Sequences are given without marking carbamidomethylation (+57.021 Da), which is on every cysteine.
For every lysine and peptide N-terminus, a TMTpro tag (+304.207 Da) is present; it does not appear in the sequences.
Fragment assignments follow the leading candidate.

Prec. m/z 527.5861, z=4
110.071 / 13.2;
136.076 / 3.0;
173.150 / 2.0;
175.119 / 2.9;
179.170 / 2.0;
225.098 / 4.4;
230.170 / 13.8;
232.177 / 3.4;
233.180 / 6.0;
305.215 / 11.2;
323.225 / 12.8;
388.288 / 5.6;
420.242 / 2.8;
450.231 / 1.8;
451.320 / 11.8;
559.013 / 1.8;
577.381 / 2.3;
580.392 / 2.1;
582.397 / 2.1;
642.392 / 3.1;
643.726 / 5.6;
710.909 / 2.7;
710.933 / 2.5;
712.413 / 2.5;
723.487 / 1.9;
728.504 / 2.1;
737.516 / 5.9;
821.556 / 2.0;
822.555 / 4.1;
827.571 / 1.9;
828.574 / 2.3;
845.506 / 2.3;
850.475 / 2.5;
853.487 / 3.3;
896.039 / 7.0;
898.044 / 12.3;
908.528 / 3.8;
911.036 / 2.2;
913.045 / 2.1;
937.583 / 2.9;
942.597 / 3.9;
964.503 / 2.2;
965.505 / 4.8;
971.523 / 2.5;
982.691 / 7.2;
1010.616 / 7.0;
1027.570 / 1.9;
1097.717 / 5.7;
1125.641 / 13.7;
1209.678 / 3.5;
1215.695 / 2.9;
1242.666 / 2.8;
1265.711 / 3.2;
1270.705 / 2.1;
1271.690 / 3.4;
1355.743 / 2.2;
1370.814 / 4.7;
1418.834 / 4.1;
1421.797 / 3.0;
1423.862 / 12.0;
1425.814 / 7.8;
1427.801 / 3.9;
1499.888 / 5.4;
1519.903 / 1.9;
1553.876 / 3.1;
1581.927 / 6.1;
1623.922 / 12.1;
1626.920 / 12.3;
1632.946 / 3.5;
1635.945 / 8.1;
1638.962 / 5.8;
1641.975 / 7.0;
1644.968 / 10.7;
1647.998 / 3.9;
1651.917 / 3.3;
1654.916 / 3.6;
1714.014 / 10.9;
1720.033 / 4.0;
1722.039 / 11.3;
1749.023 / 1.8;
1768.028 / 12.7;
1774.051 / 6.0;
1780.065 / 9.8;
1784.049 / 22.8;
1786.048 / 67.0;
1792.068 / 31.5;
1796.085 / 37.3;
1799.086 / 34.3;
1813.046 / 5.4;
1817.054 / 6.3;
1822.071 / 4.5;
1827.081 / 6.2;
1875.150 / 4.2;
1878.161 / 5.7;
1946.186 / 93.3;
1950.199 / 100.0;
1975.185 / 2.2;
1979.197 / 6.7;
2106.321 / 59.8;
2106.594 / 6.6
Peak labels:
m/z 451.320: y1 +K
m/z 982.691: y3 +VK
m/z 1097.717: y4 +D
m/z 642.392: y6++ +AD
m/z 1370.814: y7 +S
m/z 737.516: b1 +K
m/z 1010.616: b4 +SAD
m/z 1125.641: b5 +D
m/z 305.215: cleaved tag
Likeliest peptide: KSADDVKK (prob. 0.90)
Modified residues: only the fixed ones
Molecular formula: C69[13C]28H167N15[15N]8O26
Theoretical neutral mass: 2106.3155 Da
Mass error: -0.1 ppm
Matched intensity: 8%
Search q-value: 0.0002
Protein: Parvalbumin alpha (Pvalb, P02625)
Location: 39-46
Observed mass: 2106.315 Da
Residues whose order the peaks leave open: A3-D4, V6-K7

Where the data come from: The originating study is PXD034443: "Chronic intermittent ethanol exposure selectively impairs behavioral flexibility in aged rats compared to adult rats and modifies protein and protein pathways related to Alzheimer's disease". Source organism: Rattus norvegicus. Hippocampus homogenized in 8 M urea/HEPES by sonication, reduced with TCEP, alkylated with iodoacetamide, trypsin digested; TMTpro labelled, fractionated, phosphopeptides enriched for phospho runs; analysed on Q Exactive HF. Conditions of this sample: material: hippocampus; time: young adult (8 weeks old at start); tmt mix: ethanol gavage and water gavage rats; fraction: 12. The proteins underwent trypsin digestion. Acquisition instrument: Q Exactive HF.